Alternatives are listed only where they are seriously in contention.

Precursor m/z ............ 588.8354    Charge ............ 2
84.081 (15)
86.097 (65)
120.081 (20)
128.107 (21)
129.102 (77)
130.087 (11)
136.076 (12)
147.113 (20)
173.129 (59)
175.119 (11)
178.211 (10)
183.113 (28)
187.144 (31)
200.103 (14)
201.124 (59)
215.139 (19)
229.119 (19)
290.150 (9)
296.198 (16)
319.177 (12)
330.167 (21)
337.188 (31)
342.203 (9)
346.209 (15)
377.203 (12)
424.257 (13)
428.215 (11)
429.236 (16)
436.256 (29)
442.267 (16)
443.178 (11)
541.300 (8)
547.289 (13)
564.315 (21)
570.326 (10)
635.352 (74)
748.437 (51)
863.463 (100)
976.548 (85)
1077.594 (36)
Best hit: no confident match
Measured neutral mass: 1175.656 Da

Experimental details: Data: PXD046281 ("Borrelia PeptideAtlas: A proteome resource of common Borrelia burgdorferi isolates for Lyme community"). Sample source (organism): Borreliella burgdorferi. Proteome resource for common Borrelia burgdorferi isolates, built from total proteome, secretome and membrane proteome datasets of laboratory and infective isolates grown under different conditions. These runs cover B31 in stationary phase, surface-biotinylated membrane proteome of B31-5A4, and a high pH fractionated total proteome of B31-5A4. Sample conditions: run type: fraction series; strain: B31-5A4; extract: total proteome, high pH reversed-phase fractionation; fraction: fraction 9.